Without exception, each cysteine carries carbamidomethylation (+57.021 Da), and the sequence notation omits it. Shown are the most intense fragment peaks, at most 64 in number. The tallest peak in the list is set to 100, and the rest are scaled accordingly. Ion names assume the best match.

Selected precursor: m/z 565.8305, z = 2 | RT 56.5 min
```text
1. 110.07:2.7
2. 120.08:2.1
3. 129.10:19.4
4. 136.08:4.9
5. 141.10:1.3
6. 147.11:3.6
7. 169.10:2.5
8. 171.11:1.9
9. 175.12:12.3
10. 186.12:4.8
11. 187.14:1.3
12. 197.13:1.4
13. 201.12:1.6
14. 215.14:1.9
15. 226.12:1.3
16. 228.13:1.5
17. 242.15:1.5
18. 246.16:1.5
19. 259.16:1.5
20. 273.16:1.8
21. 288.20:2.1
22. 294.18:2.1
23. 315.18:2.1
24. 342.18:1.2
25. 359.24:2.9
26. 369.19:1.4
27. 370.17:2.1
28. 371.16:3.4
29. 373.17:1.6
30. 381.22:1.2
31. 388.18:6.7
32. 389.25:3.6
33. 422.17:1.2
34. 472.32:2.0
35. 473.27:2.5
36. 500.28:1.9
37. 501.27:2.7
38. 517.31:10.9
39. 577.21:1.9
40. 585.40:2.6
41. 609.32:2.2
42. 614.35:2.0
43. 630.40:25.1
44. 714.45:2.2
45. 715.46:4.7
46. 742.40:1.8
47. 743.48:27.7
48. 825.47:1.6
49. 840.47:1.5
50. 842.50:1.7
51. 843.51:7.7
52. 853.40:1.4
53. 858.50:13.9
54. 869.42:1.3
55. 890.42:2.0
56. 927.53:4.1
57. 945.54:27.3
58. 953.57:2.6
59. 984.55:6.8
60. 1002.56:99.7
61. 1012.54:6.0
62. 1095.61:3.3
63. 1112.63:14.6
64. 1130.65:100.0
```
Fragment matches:
169.10  b_2-NH3
175.12  y_1
186.12  b_2
187.14  internal-TL-CO
197.13  internal-TL-H2O
215.14  internal-TL
242.15  internal-LQ
273.16  b_3
288.20  y_2
370.17  b_4-H2O
371.16  b_4-NH3
373.17  internal-GSDI
388.18  b_4
389.25  y_3
473.27  y_8^2
500.28  y_4-NH3
501.27  b_5
517.31  y_4
614.35  b_6
630.40  y_5
743.48  y_6
858.50  y_7
927.53  y_8-H2O
945.54  y_8
984.55  y_9-H2O
1002.56  y_9
1130.65  precursor
Call: KGSDILQTLR
Match probability: 99%
Lower-ranked matches: none in contention
Chemical formula: C48H87N15O16
Precursor mass error: +0.8 ppm
Intensity explained: 76%
Measured neutral mass: 1129.646 Da
Order not shown by the fragments: none

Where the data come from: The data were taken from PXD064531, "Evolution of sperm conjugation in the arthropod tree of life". Proteolysis was carried out with trypsin. The measurements were made on Orbitrap Fusion Lumos.